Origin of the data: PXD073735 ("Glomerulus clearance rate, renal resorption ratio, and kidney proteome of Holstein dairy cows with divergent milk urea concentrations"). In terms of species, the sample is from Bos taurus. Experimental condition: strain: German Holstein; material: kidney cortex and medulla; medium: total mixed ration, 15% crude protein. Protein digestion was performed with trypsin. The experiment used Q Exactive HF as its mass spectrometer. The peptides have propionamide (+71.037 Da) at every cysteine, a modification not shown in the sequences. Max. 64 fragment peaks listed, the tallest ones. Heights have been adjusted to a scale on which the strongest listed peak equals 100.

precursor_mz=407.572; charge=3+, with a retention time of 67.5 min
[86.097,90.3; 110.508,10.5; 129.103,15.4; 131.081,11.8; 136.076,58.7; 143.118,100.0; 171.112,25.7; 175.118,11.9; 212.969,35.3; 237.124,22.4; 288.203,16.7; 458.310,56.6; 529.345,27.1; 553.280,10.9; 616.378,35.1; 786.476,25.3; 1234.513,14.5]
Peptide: GIYTGLSAGLLR - 99%
Modifications: none | Elemental formula: C55H93N15O16 | Calculated monoisotopic mass: 1219.6925 Da | Matched intensity: 79% | Bond coverage: 7 of 11 | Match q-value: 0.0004 | Source protein: Mitochondrial 2-oxoglutarate/malate carrier protein (SLC25A11, P22292) | Measured neutral mass: 1219.694 Da | Order not shown by the fragments: G1-I2, Y3-T4, G5-L6, G9-L10
Annotated peaks: y1 at 175.118 | y2 at 288.203 | y4 at 458.310 | y5 at 529.345 | y6 at 616.378 | y8 at 786.476 | b2 at 171.112 | a2 at 143.118 | L/I immonium at 86.097 | Y immonium at 136.076